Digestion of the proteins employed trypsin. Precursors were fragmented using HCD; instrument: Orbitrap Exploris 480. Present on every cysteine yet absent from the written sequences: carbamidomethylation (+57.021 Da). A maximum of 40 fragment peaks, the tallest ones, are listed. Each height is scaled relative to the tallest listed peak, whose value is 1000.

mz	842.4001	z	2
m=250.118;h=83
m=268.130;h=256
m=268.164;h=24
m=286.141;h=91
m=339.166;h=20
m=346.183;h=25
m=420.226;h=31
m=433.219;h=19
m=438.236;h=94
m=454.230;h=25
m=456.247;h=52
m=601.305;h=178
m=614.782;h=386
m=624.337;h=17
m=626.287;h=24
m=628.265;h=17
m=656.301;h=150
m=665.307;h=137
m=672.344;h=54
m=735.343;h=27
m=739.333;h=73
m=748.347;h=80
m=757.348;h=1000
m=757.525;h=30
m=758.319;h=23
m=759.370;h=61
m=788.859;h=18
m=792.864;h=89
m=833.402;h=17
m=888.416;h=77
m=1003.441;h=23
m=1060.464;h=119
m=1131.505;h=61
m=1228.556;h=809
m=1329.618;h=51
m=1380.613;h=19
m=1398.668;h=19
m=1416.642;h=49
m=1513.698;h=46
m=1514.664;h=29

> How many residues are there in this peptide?
The peptide has 19 residues.

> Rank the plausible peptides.
VAPSTPAGDESAPASGGGR
ID confidence: secure

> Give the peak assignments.
757.348: y17^2, 1228.556: y14, 614.782: y14^2, 268.130: int PST-H2O, 601.305: y7, 656.301: y15-H2O^2, 665.307: y15^2, 1060.464: y12, 438.236: b5-H2O, 286.141: int PST, 792.864: y18^2, 748.347: y17-H2O^2, 888.416: y10, 759.370: y9, 1131.505: y13, 672.344: y8, 456.247: b5, 1329.618: y15, 1416.642: y16, 1513.698: y17, 454.230: int PSTPA, 346.183: y4, 268.164: b3, 1003.441: y11, 433.219: y5, 624.337: b7, 833.402: prec-H2O^2

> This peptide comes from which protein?
Uncharacterized protein (MXAN_3776, Q1D5W5), residues 193 to 211.

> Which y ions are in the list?
y4, y5, y7, y8, y9, y10, y11, y12, y13, y14, y15, y16, y17 and y18.